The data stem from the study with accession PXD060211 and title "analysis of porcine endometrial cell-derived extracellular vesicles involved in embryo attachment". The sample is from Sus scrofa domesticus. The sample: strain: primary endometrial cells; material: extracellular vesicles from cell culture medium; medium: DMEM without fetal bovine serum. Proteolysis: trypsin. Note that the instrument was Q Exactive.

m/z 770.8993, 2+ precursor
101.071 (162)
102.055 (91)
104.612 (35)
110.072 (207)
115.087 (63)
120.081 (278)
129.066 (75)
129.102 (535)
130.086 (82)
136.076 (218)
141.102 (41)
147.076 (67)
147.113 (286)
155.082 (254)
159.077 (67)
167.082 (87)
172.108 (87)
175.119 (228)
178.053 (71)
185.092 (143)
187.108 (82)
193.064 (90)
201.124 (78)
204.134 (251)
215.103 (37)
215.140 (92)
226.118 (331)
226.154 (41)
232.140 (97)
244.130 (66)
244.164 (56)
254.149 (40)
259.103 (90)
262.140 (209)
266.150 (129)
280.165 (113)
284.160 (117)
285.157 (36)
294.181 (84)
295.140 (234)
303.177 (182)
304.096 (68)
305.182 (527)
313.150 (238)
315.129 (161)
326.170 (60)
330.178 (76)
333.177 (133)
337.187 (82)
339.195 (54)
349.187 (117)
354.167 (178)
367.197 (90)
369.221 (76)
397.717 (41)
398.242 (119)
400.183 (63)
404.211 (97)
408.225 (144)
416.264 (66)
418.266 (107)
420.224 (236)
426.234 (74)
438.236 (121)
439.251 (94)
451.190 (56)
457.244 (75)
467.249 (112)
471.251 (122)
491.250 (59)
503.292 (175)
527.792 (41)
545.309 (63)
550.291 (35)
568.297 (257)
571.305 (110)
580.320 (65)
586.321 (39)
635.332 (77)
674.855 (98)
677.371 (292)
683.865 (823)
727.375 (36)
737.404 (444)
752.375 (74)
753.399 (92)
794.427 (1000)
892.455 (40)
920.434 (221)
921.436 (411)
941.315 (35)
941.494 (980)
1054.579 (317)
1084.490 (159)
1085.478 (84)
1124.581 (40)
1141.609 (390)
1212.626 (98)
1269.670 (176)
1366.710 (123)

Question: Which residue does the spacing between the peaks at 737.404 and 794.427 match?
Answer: Taking the difference yields 57.023, in agreement with glycine (G), residue mass 57.021.

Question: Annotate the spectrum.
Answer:
101.071  int GA-CO
110.072  Imm-H
120.081  Imm-F
129.066  int GA
147.076  a(2)
155.082  int PG
159.077  int AS
167.082  int SP-H2O
175.119  y(1)
185.092  int SP
201.124  int SL
226.118  int PGA
232.140  y(2)
244.130  a(3)
303.177  y(3)
313.150  int SPGA
397.717  y(8)²⁺
400.183  b(5)
416.264  y(4)
426.234  int PGASL
471.251  y(9)²⁺
503.292  y(5)
527.792  y(10)²⁺
571.305  y(11)²⁺
635.332  y(13)²⁺
674.855  y(14)-H2O²⁺
683.865  y(14)²⁺
727.375  y(15)²⁺
737.404  y(7)
794.427  y(8)
941.494  y(9)
1054.579  y(10)
1124.581  y(11)-NH3
1141.609  y(11)
1269.670  y(13)
1366.710  y(14)

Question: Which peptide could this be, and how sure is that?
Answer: SSPGASLFGPHSIAGR
ID confidence: 99%